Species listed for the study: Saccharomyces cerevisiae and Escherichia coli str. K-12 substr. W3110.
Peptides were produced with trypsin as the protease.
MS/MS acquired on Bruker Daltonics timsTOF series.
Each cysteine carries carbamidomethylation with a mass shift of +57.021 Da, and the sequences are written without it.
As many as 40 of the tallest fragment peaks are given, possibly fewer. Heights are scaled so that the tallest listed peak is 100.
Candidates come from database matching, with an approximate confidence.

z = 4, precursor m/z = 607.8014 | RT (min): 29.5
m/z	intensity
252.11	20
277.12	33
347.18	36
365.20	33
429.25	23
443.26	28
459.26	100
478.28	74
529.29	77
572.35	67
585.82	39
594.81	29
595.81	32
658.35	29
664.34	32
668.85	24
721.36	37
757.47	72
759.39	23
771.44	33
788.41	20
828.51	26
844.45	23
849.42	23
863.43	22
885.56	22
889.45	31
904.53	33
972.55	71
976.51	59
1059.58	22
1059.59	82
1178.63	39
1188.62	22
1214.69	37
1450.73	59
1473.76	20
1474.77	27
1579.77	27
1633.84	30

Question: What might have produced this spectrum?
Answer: HNLLEGGQEDFESSGAGKIGLGGR (99%)

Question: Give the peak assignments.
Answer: 459.26 -> y5 | 572.35 -> y6 | 757.47 -> y8 | 828.51 -> y9 | 443.26 -> y10 2+ | 972.55 -> y11 | 1059.59 -> y12 | 1188.62 -> y13 | 594.81 -> y13 2+ | 1450.73 -> y15 | 1579.77 -> y16 | 252.11 -> b2 | 365.20 -> b3 | 478.28 -> b4 | 664.34 -> b6 | 721.36 -> b7 | 849.42 -> b8 | 585.82 -> y13-H2O 2+ | 347.18 -> b3-H2O

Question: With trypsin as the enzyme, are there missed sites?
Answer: Uncut after K18; total 1.

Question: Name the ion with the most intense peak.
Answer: For m/z 459.26, the assignment is y5: the last 5 residues (GLGGR), charge 1+.

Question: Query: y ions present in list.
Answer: y5, y6, y8, y9, y10, y11, y12, y13, y15 and y16.